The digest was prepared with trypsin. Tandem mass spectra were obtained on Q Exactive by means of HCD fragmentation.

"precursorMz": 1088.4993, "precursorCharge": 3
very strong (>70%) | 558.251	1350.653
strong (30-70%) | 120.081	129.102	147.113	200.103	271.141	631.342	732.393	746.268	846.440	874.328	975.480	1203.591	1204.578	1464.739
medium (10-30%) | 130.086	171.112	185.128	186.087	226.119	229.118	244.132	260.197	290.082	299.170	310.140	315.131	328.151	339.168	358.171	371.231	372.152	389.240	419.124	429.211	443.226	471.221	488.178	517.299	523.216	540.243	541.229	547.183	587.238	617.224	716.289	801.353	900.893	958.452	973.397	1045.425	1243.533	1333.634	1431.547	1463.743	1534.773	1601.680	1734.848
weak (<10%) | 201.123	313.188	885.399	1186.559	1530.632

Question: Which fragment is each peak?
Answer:
y1 147.113
y2 260.197
y3 389.240
y4 517.299
y5 631.342
y6 732.393
y7 846.440
y8 975.480
y10 1203.591
y11 1350.653
y12 1463.743
y13 1534.773
b2 244.132
b3 358.171
b4 429.211
b5 558.251
b6²⁺ 328.151
b8 885.399
b9 1045.425
b9²⁺ 523.216
b12²⁺ 716.289
b13 1530.632
b14 1601.680
b14²⁺ 801.353
b16²⁺ 900.893
y1-H2O 129.102
y1-NH3 130.086
y3-H2O 371.231
y8-NH3 958.452
y10-NH3 1186.559
y11-NH3 1333.634
b2-H2O 226.119
b5-H2O 540.243
b5-NH3 541.229
int VA 171.112
int AL 185.128
int NA 186.087
int AQ 200.103
int DL-CO 201.123
int DL 229.118
int AQA 271.141
int EC[Carbamidomethyl] 290.082
int QVA 299.170
int QAL 313.188
int NAE 315.131
int NQE 372.152
int EC[Carbamidomethyl]E 419.124
int KNAE 443.226
int PTEC[Carbamidomethyl] 488.178
int C[Carbamidomethyl]EEQ 547.183
int PTEC[Carbamidomethyl]E 617.224
int PTEC[Carbamidomethyl]EE 746.268
imm. F 120.081
y12 isotope 1464.739

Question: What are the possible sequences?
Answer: DKNAEPTEC[Carbamidomethyl]EEQVAQALFDLENTNQELK
Estimated confidence: 0.90
Could also be: nothing close

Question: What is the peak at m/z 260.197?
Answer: The signal at m/z 260.197 is annotated y2: the last 2 residues (LK), charge 1+.